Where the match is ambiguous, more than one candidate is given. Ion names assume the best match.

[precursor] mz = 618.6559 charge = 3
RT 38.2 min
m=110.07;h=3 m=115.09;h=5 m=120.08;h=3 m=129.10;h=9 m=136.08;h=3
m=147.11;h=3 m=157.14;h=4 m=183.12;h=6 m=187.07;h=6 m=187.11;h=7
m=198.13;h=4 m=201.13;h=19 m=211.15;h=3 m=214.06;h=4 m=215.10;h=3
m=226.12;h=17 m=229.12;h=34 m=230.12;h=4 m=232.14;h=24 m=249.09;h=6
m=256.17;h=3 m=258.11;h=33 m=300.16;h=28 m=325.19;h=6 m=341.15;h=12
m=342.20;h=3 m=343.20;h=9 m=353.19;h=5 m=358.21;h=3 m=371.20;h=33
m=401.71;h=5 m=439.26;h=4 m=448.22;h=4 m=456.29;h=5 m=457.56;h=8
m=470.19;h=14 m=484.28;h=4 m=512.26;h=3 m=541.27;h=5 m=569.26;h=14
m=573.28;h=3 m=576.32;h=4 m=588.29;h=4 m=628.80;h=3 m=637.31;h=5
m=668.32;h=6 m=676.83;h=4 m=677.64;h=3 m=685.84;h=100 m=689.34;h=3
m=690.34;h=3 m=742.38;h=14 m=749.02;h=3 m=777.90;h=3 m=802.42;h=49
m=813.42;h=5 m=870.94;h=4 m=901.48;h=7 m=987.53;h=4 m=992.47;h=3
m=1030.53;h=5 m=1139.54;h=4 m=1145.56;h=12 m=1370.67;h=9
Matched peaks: 187.07 [DA internal], 198.13 [PQ-CO internal], 201.13 [a2], 211.15 [LP internal], 226.12 [PQ internal], 229.12 [b2], 232.14 [y2], 256.17 [AAL internal], 258.11 [DAA internal], 300.16 [b3], 341.15 [PQD internal], 343.20 [a4], 353.19 [y6++], 371.20 [b4], 401.71 [y7++], 448.22 [y4], 456.29 [a5], 470.19 [PQDE internal], 484.28 [b5], 569.26 [PQDEV internal], 573.28 [y10++], 576.32 [y5], 628.80 [y11-NH3++], 637.31 [y11++], 676.83 [y12-H2O++], 685.84 [y12++], 742.38 [y13++], 777.90 [y14++], 802.42 [y7], 813.42 [y15++], 870.94 [y16++], 901.48 [y8], 1030.53 [y9], 1145.56 [y10], 1370.67 [y12]
Candidate: IDAALPQDEVPEKTDGR [99%]
Bonds covered: 14 of 16
Source protein: Peptidase T (pepT, A0AAW9K0S3)
Residues: 244-260

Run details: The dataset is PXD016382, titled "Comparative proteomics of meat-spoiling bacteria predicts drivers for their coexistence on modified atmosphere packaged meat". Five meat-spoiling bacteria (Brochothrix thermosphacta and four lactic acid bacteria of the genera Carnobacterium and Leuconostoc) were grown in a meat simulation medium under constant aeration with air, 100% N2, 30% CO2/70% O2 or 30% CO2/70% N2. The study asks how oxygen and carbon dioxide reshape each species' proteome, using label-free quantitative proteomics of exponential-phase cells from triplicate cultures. Recorded for this sample: material: bacterial cells; medium: meat simulation medium; time: exponential growth phase. The protease here was trypsin. Instrument: Q Exactive HF-X (fragmentation by HCD).